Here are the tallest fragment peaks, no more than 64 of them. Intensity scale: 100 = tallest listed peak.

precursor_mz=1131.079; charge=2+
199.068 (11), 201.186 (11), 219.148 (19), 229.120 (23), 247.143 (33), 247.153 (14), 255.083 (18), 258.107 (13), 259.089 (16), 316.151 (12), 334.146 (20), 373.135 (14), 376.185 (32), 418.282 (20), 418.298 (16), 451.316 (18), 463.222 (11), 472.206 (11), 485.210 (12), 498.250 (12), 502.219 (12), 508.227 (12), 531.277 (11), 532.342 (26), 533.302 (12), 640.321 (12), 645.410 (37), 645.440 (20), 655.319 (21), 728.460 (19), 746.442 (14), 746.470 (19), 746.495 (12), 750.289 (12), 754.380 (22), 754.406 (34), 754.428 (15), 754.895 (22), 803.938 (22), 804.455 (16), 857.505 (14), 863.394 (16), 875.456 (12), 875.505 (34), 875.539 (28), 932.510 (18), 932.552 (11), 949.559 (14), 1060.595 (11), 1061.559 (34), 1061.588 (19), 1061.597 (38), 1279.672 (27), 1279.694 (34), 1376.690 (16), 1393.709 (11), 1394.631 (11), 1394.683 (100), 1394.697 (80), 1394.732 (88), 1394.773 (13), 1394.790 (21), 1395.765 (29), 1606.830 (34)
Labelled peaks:
1394.697 b10
875.505 b5
1279.694 b9
532.342 b2
746.470 b4
728.460 b4-18
1061.588 b7
418.298 b1
1376.690 b10-18
857.505 b5-18
316.151 int VES
508.227 y5
463.222 int FVES
932.552 b6
Call: (itraq8)-LNLTEGEAFDIVFVESSS
Confidence: 99%
Intensity explained: 23% | Bonds covered: 9 of 17 | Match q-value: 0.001 | Protein: Uncharacterized protein (Ahy_B05g074262, A0A444YYD4) | Protein's organism: Arachis hypogaea | Cleavage: one end was not made by the enzyme | Stretches of unproven order: L3-T4, A8-F9, I11-F13, V14-S18

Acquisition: The sample was taken from Arachis hypogaea. Experimental condition: run type: fraction series; material: shell; extract: high-pH reversed-phase peptide fraction; itraq channels: mixed treatment conditions. Digest: trypsin. For these measurements the instrument was TripleTOF 5600.